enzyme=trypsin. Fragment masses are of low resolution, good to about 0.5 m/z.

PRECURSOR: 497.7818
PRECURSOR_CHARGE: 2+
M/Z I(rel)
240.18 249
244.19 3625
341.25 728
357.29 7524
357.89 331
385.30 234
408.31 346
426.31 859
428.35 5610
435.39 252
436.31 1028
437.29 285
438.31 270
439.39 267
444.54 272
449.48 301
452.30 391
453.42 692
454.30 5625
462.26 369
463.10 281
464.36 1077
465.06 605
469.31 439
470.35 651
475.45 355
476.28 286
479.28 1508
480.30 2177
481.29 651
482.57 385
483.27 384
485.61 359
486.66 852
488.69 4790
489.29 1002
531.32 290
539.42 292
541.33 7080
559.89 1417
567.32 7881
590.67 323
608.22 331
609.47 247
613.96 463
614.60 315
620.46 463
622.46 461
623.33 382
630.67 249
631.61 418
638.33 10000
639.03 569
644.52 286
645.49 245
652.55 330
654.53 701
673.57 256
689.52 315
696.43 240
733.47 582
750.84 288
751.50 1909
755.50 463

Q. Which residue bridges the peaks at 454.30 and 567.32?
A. The two peaks differ by 113.02; this matches leucine or isoleucine (L/I), residue mass 113.08.

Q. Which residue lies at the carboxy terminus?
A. Q, that is, glutamine.

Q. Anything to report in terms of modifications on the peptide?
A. Yes, the peptide bears cyclisation to pyroglutamate on the N-terminus.

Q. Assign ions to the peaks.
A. y2 +PQ (244.19), y3 +L (357.29), y4 +A (428.35), y5 +L (541.33), y6 +L (654.53), y7 +T (755.50), b2 +(-17.03)-QQ (240.18), b3 +T (341.25), b4 +L (454.30), b5 +L (567.32), b6 +A (638.33), b7 +L (751.50), b4-H2O (436.31), b6-H2O (620.46), b7-H2O (733.47), a4 (426.31), precursor-H2O++ (488.69)

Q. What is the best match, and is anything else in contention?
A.
* (-17.03)-QQTLLALPQ - high, 99%

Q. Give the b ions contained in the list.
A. b2, b3, b4, b5, b6 and b7.